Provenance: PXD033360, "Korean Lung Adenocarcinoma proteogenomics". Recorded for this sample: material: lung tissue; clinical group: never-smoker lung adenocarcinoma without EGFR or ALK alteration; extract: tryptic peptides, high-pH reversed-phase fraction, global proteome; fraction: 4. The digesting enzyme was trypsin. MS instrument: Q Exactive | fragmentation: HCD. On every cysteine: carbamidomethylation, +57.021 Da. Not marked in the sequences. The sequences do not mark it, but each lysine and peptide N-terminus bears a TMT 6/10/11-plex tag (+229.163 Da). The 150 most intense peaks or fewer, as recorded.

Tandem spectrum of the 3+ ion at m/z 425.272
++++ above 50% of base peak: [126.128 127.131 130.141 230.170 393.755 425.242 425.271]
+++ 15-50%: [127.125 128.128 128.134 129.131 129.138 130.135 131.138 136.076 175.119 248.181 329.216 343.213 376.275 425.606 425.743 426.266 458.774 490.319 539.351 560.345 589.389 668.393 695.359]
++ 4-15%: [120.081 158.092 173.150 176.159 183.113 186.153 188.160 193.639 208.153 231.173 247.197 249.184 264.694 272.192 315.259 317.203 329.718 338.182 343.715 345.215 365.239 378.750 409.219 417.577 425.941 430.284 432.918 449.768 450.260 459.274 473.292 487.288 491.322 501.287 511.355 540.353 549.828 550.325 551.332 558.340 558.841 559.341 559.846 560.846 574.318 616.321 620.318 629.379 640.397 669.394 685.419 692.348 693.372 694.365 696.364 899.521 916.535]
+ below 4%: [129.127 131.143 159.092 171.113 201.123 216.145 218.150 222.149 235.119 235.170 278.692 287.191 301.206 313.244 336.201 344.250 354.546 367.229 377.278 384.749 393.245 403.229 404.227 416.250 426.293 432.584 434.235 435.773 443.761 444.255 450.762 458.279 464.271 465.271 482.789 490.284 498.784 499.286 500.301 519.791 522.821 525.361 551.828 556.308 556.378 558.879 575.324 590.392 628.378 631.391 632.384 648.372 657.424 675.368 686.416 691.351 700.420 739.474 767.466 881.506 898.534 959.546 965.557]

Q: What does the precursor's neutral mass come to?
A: 1272.794 Da = 3 × (m/z − 1.00728).

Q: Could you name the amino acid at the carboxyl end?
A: Lysine, written K.

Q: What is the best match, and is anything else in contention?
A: RGLEVNK 0.99

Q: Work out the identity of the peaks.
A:
230.170,cleaved tag
425.271,precursor^3
126.128,reporter
127.131,reporter
130.141,reporter
490.319,y2
128.128,reporter
128.134,reporter
130.135,reporter
425.606,precursor^3 13C
131.138,reporter
376.275,y1
668.393,b4-NH3
343.213,b4^2
129.131,reporter
129.138,reporter
539.351,b3-NH3
127.125,reporter
589.389,y3
685.419,b4
473.292,y2-NH3
343.715,b4^2 13C
425.941,precursor^3 13C2
540.353,b3-NH3 13C
669.394,b4-NH3 13C
491.322,y2 13C
231.173,cleaved tag 13C
193.639,b1^2
449.768,b6^2
222.149,b2^2
377.278,y1 13C
278.692,b3^2
657.424,a4
590.392,y3 13C
556.378,b3
131.143,reporter
898.534,b6
767.466,b5-NH3
881.506,b6-NH3
700.420,y4-H2O
129.127,reporter

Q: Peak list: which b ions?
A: b1, b2, b3, b4 and b6.

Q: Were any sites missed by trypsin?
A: 1 (after R1).